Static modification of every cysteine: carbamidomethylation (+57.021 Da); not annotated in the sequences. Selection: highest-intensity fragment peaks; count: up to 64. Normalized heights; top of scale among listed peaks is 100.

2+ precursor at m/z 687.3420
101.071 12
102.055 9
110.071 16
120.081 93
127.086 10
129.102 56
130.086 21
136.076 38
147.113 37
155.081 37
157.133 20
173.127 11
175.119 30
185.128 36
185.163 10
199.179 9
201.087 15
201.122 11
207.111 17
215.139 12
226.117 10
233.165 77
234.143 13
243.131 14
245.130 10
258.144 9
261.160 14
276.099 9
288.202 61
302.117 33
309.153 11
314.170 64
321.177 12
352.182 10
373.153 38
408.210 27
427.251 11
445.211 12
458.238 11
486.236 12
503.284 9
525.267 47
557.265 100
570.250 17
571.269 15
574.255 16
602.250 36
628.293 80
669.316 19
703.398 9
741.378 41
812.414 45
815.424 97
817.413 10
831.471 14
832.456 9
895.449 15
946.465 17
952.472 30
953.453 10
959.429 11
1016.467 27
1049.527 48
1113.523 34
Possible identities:
* FLPGM[+15.9949]AIGYSSSK (0.99)
Elemental formula: C62H96N14O19S
Matched intensity: 56%
Bond coverage: 10 of 12
From protein: Spermidine synthase (SRM, P19623)
Protein positions: 136-148
Observed mass: 1372.669 Da
Order not shown by the fragments: F1-L2, G4-M5
Identified fragments: imm F 120.08, y1-H2O 129.10, y1-NH3 130.09, imm Y 136.08, y1 147.11, a2 233.17, y2 234.14, b2 261.16, GM[+15.9949]A internal 276.10, PGM[+15.9949] internal 302.12, y3 321.18, PGM[+15.9949]A internal 373.15, y4 408.21, PGM[+15.9949]AI internal 486.24, y11-CH4SO²⁺ 525.27, y11²⁺ 557.27, y5 571.27, y6 628.29, y7 741.38, y8 812.41, y9-CH4SO 895.45, y10-CH4SO 952.47, y10 1016.47, y11-CH4SO 1049.53, y11 1113.52

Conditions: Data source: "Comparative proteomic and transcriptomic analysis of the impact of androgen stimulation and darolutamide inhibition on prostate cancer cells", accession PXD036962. Sampled organism(s): Homo sapiens. Recorded for this sample: strain: VCaP; material: prostate cancer cell line. The sample was digested using trypsin. MS2 spectra: HCD, acquired on Q Exactive Plus.